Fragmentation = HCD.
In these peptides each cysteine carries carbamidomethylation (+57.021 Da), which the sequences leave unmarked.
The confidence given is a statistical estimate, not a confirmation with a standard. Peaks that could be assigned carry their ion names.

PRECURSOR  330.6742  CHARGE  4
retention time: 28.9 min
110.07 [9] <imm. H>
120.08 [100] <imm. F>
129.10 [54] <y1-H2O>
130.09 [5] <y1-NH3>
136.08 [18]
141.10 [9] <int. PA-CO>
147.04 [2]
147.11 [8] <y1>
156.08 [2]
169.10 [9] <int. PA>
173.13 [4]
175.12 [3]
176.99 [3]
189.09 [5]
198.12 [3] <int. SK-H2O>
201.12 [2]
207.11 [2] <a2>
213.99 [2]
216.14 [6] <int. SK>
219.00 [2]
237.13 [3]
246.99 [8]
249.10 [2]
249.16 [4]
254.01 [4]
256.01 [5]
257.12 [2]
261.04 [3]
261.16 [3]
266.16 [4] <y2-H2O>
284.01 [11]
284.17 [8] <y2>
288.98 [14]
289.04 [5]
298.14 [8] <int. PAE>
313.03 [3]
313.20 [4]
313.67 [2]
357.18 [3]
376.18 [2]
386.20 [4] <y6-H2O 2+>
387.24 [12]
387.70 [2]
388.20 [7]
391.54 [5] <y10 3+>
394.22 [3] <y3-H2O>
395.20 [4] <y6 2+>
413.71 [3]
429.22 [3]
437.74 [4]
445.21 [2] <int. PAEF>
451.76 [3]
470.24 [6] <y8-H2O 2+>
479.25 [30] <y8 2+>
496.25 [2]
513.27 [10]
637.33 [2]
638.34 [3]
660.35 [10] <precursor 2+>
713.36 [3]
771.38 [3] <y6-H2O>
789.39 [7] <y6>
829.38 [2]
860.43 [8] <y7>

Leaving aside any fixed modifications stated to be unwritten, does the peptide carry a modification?
The answer is no.

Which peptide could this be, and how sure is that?
FSKPAEFTQHK [99%]

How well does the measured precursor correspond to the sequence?
The calculated m/z comes out at 330.6740, for an error of +0.5 ppm.

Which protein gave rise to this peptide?
NADPH oxidase 4 (NOX4, Q9NPH5), residues 255 to 265.

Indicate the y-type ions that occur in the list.
y1, y2, y6, y7, y8 and y10.

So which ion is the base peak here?
The identity of the m/z 120.08 peak is imm. F: the immonium ion of phenylalanine.